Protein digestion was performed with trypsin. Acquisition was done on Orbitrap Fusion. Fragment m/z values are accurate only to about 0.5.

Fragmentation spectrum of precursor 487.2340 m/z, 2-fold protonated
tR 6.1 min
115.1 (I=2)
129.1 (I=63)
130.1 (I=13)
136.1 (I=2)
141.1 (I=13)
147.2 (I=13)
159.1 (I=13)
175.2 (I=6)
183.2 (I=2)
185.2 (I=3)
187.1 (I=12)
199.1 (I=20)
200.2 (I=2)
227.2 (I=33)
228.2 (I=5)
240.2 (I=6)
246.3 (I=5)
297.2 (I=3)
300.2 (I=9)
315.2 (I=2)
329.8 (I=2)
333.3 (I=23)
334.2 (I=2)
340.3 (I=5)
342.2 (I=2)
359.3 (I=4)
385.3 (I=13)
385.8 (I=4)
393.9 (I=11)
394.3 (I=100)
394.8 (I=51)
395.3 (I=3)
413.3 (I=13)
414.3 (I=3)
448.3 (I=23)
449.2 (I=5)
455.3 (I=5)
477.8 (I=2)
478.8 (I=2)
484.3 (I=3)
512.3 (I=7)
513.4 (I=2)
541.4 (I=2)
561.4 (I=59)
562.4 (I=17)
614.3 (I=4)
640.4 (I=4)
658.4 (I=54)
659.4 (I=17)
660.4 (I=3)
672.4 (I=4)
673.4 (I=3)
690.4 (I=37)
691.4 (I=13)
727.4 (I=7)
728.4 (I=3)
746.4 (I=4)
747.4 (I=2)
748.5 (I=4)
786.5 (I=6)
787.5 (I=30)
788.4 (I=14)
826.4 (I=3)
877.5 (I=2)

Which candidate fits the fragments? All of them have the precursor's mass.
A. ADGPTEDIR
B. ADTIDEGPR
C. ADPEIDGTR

Candidate C.

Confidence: 99%
Peak identities: 394.3 is y7²⁺ | 561.4 is y5 | 690.4 is y6 | 787.5 is y7 | 448.3 is y4 | 333.3 is y3 | 562.4 is y5 M+1 | 788.4 is y7 M+1 | 413.3 is b4 | 159.1 is a2 | 691.4 is y6 M+1 | 385.3 is a4 or y7-H2O²⁺ | 187.1 is b2 | 175.2 is y1 | 449.2 is y4 M+1 | 672.4 is y6-H2O | 414.3 is b4 M+1 | 315.2 is y3-H2O